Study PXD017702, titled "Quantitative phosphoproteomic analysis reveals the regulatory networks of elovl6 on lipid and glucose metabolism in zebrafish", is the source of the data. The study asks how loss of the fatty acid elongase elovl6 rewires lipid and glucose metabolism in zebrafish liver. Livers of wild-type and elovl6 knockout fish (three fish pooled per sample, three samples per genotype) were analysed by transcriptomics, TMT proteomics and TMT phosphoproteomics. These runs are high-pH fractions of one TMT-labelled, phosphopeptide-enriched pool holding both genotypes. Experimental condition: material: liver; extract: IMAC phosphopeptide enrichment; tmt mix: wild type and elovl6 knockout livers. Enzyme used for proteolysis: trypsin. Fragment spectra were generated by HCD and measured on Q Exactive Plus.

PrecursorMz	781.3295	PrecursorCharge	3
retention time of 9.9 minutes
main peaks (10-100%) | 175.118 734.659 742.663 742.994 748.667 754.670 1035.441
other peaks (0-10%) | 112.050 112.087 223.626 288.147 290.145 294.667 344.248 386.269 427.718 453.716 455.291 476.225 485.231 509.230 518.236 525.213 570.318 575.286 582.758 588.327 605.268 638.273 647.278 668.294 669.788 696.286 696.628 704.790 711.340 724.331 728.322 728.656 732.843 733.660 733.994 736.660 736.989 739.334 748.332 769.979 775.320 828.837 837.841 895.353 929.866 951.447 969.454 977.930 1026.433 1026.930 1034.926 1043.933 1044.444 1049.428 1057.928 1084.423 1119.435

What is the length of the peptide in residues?
A total of 16 residues.

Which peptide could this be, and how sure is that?
[TMT6plex]-RS[Phospho]DHEDEEETTEERDR (confidence 0.99)

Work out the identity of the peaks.
  175.118 y1
  290.145 y2
  223.626 y3++
  575.286 y4
  288.147 y4++
  453.716 y7++
  518.236 y8++
  582.758 y9++
  647.278 y10++
  704.790 y11++
  837.841 y13++
  895.353 y14++
  386.269 b1
  668.294 b3
  1049.428 b6
  525.213 b6++
  1084.423 b15++
  509.230 y8-H2O++
  638.273 y10-H2O++
  828.837 y13-H2O++
  929.866 y15-H3PO4++
  455.291 b2-H3PO4
  570.318 b3-H3PO4
  951.447 b6-H3PO4
  476.225 b6-H3PO4++
  605.268 b8-H3PO4++
  669.788 b9-H3PO4++
  977.930 b14-H3PO4++
  1035.441 b15-H3PO4++
  748.667 parent-H3PO4+++
  775.320 parent-H2O+++
  112.087 immonium R-NH3

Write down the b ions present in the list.
b1, b3, b6 and b15.